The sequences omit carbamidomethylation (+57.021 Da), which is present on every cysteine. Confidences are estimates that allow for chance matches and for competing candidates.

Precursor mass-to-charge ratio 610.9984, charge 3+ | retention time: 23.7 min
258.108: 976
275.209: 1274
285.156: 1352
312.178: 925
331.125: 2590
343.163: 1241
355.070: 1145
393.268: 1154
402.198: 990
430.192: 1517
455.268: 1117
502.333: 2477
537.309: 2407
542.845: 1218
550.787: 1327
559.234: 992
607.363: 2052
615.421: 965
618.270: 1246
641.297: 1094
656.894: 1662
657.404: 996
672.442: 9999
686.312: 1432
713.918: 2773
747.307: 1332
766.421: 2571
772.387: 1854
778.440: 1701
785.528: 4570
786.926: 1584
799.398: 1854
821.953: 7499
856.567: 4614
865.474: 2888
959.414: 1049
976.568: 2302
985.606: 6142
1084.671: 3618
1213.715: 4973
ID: TSSENVEVEALGINLKK (near certain, 99%)
Chemical formula: C78H135N21O29
Monoisotopic mass: 1829.9735 Da
Observed mass: 1829.973 Da
Order taken from the database: N14-L15
Fragment ions: 672.442 = y6 | 821.953 = y15++ | 985.606 = y9 | 1213.715 = y11 | 856.567 = y8 | 785.528 = y7 | 1084.671 = y10 | 865.474 = y16++ | 713.918 = y13++ | 331.125 = int(SEN) | 502.333 = y4 | 607.363 = y11++ | 778.440 = y14++ | 656.894 = y12++ | 430.192 = int(SENV) | 285.156 = int(GIN) | 747.307 = b7 | 275.209 = y2 | 618.270 = b6 | 343.163 = int(ENV) | 542.845 = y10++ | 393.268 = y7++ | 258.108 = b3-H2O | 615.421 = y5

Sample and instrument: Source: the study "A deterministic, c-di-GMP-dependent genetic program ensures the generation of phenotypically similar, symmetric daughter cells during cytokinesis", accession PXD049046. The specimen is from Myxococcus xanthus. Sample conditions: material: cells; treatment: biotin 100 µM and cephalexin 35 µg/ml; time: 4 h; medium: 1% CTT liquid medium; extract: streptavidin enrichment of biotinylated proteins, on-bead tryptic digest. Digested with trypsin. The mass spectrometer used was Orbitrap Exploris 480, with HCD as the fragmentation method.